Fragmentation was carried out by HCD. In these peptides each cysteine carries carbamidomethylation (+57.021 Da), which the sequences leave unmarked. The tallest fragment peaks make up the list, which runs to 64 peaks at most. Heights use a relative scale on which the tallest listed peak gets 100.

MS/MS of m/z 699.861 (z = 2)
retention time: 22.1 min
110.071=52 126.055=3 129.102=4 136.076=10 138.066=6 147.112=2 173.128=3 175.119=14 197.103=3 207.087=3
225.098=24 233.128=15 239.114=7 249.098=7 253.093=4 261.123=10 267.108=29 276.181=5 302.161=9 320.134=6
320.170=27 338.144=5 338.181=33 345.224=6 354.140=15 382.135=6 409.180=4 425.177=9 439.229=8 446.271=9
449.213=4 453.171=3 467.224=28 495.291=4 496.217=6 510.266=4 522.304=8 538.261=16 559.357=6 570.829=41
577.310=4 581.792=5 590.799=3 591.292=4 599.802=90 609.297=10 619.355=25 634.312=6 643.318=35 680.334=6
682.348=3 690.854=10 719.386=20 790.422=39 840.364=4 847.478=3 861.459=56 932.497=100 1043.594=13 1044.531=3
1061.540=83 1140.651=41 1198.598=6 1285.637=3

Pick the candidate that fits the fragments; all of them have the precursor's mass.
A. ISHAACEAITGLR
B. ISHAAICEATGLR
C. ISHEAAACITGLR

Answer: C
For the b and y ions, the match counts are 11 for A, 9 for B and 19 for C.

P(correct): 99%
Ion assignments: 110.07 H immonium | 173.13 a2 | 175.12 y1 | 197.10 int SH-CO | 207.09 int SH-H2O | 225.10 int SH | 239.11 int HE-CO | 249.10 int HE-H2O | 267.11 int HE | 320.13 int HEA-H2O | 320.17 b3-H2O | 338.14 int HEA | 338.18 b3 | 345.22 y3 | 354.14 int SHE | 409.18 int HEAA | 425.18 int SHEA | 439.23 a4 | 446.27 y4 | 449.21 b4-H2O | 467.22 b4 | 510.27 a5 | 538.26 b5 | 559.36 y5 | 590.80 y11-H2O++ | 591.29 b6-H2O | 599.80 y11++ | 609.30 b6 | 634.31 y12-H2O++ | 643.32 y12++ | 680.33 b7 | 690.85 prec-H2O++ | 719.39 y6 | 790.42 y7 | 840.36 b8 | 861.46 y8 | 932.50 y9 | 1061.54 y10 | 1198.60 y11 | 1285.64 y12